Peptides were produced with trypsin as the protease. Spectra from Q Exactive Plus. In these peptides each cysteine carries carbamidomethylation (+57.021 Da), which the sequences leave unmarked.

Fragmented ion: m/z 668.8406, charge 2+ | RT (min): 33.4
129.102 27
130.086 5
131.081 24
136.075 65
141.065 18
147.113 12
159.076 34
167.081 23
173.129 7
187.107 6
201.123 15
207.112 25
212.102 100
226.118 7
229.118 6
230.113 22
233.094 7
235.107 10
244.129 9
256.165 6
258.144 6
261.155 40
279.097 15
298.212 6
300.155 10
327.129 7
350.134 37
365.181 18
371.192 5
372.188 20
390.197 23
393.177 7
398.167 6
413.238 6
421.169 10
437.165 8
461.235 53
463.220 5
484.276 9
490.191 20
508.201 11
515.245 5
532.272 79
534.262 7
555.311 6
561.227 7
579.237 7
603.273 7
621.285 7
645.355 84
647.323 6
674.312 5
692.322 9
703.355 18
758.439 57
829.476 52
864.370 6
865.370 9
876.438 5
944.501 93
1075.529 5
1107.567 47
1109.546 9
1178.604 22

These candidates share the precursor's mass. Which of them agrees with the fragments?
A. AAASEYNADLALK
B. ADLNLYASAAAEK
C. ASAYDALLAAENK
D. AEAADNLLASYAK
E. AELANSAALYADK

Option C, ASAYDALLAAENK.

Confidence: almost certain, 99%
What each peak is: y1-H2O (129.102), y1-NH3 (130.086), a2 (131.081), Y immonium (136.075), b2-H2O (141.065), y1 (147.113), b2 (159.076), internal AY-CO (207.112), b3-H2O (212.102), b3 (230.113), internal AY (235.107), y2-NH3 (244.129), internal LAA (256.165), y2 (261.155), internal YD (279.097), internal ALL (298.212), internal DAL (300.155), internal AYD (350.134), a4 (365.181), y3-H2O (372.188), y3 (390.197), b4 (393.177), internal DALL (413.238), internal AYDA (421.169), internal SAYD (437.165), y4 (461.235), internal YDAL (463.220), b5-H2O (490.191), b5 (508.201), y5-NH3 (515.245), y5 (532.272), b6-H2O (561.227), b6 (579.237), y6 (645.355), b7-H2O (674.312), b7 (692.322), y7 (758.439), y8 (829.476), b9 (876.438), y9 (944.501), y10 (1107.567), y11 (1178.604)